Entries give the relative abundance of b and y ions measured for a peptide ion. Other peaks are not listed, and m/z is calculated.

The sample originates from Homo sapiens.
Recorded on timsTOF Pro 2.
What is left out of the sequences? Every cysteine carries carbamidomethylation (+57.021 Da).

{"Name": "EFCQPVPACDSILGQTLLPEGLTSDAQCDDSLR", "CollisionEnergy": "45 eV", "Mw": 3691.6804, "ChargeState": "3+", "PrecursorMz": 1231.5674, "mz_values": [565.208,832.365,888.907,1060.002,1088.513,1079.442,1166.474,1267.522,761.329,929.419,858.381,605.289,1663.723,893.378], "intensity_values": [100,94,92,91,90,79,72,69,56,55,52,44,40,26], "ion": ["b4","y15 2+","y16 2+","y19 2+","y20 2+","y9","y10","y11","b6","b8","b7","y5","y15","y7"]}

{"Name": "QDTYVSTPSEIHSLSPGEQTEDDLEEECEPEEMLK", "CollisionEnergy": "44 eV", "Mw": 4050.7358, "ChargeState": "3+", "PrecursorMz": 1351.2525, "mz_values": [746.375,607.272,508.204,1347.568,520.280,1035.448,1358.622,1444.633,795.352,1445.654,1293.534,1164.491,1535.660,875.418], "intensity_values": [100,94,86,85,71,65,58,43,42,42,32,18,8,7], "ion": ["y6","b5","b4","y23 2+","y4","y8","b12","b26 2+","b7","b13","y10","y9","y12","y7"]}

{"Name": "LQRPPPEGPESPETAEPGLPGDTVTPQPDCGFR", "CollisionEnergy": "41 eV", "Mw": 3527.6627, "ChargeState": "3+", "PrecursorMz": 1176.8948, "mz_values": [539.243,907.431,991.995,758.376,858.415,539.240,1226.603,1188.601,773.851,793.894,1176.547,751.319,1325.653,1126.545,1277.594,1101.569,976.431,875.473,858.904], "intensity_values": [100,72,67,60,60,52,48,44,43,43,43,40,39,32,29,26,25,18,13], "ion": ["y9 2+","y17 2+","b19 2+","b14 2+","b16 2+","y4","b24 2+","b11","y14 2+","b15 2+","y10","y6","b26 2+","b22 2+","y11","b10","y8","b8","y16 2+"]}

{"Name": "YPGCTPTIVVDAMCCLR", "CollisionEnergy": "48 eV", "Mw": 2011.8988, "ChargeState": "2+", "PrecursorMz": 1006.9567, "mz_values": [318.145,925.369,890.408,739.305,810.342,1123.506,579.223,1203.571,777.324], "intensity_values": [100,90,79,76,63,57,53,35,34], "ion": ["b3","y7","b8","y5","y6","y9","b5","b11","b7"]}

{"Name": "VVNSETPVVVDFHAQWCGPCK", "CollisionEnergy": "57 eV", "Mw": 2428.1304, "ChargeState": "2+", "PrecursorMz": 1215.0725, "mz_values": [404.196,1290.551,529.262,925.499,727.362,400.219,807.328,1143.482,1006.423,1423.722,630.309,935.386,1139.594,826.430,621.248,1603.714], "intensity_values": [100,89,81,80,64,63,55,54,50,46,45,41,40,39,37,12], "ion": ["y3","y10","b5","b9","b7","b4","y6","y9","y8","b13","b6","y7","b11","b8","y5","y13"]}

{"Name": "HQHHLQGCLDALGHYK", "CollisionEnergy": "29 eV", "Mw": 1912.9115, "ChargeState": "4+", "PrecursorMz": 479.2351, "mz_values": [419.707,391.196,403.184,653.327,613.778,499.722,617.341,504.257,540.243,688.378,1076.519,781.385,310.176,309.174,803.405,270.625,838.407,447.235], "intensity_values": [100,84,83,83,81,74,68,67,66,66,59,57,53,47,47,44,33,20], "ion": ["b7 2+","b6 2+","b3","b5","b10 2+","b8 2+","y5","y4","b4","y6","y9","b6","y2","y5 2+","y7","b4 2+","b7","y3"]}

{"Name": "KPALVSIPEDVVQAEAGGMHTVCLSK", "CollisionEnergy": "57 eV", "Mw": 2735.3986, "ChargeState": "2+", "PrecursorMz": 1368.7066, "mz_values": [297.192,709.461,509.345,806.513,1360.635,596.377,1050.583,1447.816], "intensity_values": [100,55,44,39,38,37,20,19], "ion": ["b3","b7","b5","b8","y13","b6","b10","b14"]}

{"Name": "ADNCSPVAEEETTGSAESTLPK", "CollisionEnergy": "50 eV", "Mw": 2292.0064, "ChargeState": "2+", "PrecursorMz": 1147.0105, "mz_values": [744.298,1303.511,461.145,944.378,548.177,458.297,889.463,545.329,1073.420,990.510,674.372,645.230], "intensity_values": [100,77,70,63,59,58,57,56,56,33,31,30], "ion": ["b7","b12","b4","b9","b5","y4","y9","y5","b10","y10","y6","b6"]}

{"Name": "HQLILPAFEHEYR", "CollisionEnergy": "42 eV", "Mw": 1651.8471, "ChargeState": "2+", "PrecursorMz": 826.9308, "mz_values": [880.395,492.293,605.377,1161.569,379.209,1048.485,604.284,733.326,1274.653], "intensity_values": [100,81,62,62,61,58,49,44,8], "ion": ["y6","b4","b5","y9","b3","y8","y4","y5","y10"]}

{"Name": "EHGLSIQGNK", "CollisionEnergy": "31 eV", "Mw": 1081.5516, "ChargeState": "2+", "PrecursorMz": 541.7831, "mz_values": [816.457,267.109,759.436,318.177,646.352,559.320,524.246,822.410,637.330,446.236], "intensity_values": [100,80,78,68,57,42,39,37,37,34], "ion": ["y8","b2","y7","y3","y6","y5","b5","b8","b6","y4"]}